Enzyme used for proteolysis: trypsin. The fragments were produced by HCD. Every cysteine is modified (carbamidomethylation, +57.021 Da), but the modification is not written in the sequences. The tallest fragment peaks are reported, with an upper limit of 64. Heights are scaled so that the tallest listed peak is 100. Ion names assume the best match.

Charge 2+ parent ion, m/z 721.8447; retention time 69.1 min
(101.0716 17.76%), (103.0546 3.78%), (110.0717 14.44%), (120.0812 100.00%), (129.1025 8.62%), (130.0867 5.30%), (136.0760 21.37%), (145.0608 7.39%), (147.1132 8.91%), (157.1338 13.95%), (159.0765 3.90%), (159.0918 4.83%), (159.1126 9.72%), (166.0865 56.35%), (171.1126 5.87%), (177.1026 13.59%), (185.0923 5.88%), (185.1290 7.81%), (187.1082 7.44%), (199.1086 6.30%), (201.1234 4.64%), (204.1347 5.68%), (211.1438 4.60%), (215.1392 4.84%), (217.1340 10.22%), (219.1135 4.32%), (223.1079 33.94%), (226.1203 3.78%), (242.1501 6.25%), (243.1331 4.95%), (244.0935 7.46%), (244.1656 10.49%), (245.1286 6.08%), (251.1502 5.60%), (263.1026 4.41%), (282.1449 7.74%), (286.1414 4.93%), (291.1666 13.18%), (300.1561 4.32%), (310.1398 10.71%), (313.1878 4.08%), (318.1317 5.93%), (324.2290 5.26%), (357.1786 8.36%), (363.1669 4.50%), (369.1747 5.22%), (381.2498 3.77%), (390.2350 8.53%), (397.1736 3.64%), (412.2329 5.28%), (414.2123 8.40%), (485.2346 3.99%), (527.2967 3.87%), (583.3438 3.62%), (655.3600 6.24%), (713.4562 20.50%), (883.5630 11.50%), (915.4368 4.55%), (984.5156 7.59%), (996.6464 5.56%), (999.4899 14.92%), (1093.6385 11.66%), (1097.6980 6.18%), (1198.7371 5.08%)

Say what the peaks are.
y1 (166.0865), y2 (223.1079), y3 (310.1398), b2 (185.1290), b3 (313.1878), b5 (485.2346), b9 (915.4368), y4-H2O (363.1669), a2 (157.1338), DGL internal (286.1414), TTD internal (318.1317), LQD internal (357.1786), immonium Q (101.0716), immonium F (120.0812)

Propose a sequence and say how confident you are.
ALQDGLTTDFASGF
Confidence in the match: 0.99

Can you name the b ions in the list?
b2, b3, b5 and b9.